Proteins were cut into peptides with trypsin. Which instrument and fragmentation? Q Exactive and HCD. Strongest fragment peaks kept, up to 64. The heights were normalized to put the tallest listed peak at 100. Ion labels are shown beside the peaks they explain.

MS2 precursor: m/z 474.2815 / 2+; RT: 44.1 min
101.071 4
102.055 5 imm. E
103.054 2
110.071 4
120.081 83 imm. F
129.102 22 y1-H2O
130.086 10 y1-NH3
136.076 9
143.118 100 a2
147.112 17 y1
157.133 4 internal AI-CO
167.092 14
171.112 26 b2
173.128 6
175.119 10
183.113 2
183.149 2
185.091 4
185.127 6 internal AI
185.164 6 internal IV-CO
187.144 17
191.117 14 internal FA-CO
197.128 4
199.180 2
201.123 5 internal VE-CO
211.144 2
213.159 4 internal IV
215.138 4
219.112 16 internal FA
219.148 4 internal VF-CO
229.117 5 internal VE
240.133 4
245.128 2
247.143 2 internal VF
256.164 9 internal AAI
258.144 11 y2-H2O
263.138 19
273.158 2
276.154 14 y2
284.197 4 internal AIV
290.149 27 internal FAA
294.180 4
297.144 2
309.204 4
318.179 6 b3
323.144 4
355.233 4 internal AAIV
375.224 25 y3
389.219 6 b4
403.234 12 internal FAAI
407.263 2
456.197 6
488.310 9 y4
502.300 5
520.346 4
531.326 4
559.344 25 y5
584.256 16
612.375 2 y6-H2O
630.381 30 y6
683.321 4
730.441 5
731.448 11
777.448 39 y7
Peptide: AVFAAIVEK, probability 0.99
Mods: none
Molecular formula: C45H74N10O12
Theoretical neutral mass: 946.5488 Da
Error: -0.3 ppm
Bonds covered: 7 of 8
Order taken from the database: A1-V2